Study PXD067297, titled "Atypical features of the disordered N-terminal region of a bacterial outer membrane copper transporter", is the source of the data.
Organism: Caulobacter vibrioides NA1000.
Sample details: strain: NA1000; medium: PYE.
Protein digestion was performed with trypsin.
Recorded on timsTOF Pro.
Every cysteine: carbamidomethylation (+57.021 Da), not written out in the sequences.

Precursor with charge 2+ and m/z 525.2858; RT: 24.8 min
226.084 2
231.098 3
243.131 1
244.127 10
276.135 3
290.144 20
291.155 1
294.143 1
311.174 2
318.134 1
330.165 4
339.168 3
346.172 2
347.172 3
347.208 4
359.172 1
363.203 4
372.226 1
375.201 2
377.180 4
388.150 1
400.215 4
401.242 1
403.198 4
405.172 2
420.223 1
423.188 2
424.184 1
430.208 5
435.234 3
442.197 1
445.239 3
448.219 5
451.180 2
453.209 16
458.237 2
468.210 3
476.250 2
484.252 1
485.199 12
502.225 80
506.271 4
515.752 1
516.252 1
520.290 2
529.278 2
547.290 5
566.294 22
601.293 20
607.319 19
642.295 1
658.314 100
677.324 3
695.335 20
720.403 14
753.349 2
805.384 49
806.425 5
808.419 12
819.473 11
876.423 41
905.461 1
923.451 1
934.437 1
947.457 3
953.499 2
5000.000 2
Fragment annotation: 231.10 = b2, 330.17 = b3, 435.23 = y3, 506.27 = y4, 607.32 = y5, 720.40 = y6, 819.47 = y7
Best candidate: TEVITAPYR
Certainty: 0.90
Formula: C47H76N12O15
Precursor mass error: +1.7 ppm
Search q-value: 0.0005
Source protein: Chitooligosaccharide deacetylase (CCNA_01180, A0A0H3C7H9)
Neutral mass: 1048.557 Da
Residues whose order the peaks leave open: T1-E2, P7-R9
Probably mixed in: TAAFGVPDDR (2+, m/z 524.76): 244.13 = b3, 290.14 = y2, 405.17 = y3, 448.22 = b5, 502.23 = y4, 547.29 = b6, 601.29 = y5, 658.31 = y6, 805.38 = y7, 876.42 = y8, 947.46 = y9